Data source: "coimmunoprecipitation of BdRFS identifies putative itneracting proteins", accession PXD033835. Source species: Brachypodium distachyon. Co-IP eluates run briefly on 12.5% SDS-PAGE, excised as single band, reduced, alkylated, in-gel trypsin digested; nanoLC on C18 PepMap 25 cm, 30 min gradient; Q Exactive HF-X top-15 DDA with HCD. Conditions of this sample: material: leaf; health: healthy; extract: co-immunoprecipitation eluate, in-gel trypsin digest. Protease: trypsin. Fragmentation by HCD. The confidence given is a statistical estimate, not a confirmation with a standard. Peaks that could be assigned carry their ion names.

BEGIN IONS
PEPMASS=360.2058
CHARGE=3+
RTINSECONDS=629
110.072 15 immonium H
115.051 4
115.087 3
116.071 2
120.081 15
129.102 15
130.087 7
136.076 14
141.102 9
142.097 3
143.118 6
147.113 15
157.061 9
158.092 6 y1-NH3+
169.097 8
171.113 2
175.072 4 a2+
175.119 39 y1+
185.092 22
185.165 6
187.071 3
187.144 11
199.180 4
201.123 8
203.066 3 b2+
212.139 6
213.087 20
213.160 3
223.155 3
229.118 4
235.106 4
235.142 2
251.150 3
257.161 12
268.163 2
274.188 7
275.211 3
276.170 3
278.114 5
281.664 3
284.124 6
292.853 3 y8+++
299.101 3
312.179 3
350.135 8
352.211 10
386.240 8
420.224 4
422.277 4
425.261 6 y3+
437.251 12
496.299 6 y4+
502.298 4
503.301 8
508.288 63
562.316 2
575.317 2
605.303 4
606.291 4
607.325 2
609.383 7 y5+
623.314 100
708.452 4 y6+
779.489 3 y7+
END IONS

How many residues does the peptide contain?
Its length is 10 residues.

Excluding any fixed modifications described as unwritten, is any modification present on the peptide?
No modification to report.

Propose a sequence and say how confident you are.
{"SDPAVLAHLR": "confident, 99%"}